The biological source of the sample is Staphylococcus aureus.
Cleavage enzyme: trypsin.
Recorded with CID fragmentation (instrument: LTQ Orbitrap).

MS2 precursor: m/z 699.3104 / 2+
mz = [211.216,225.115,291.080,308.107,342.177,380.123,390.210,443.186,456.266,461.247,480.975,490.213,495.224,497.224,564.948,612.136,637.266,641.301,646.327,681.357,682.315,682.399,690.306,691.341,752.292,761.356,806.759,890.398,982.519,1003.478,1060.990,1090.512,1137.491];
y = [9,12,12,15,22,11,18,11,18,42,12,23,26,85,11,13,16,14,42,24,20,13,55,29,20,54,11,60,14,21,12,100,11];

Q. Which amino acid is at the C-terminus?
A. R, that is, arginine.

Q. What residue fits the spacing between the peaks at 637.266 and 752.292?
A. A residue mass of 115.027, that of aspartate (D), matches the observed gap of 115.026.

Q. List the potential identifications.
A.
1. FC[Carbamidomethyl]SLEDGQASQR: high

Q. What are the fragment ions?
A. b2 at 308.107, y3 at 390.210, y4 at 461.247, b4-H2O at 490.213, b5 at 637.266, y6 at 646.327, precursor-H2O^2+ at 690.306, b6 at 752.292, y7 at 761.356, y8 at 890.398, y9 at 1003.478, y10 at 1090.512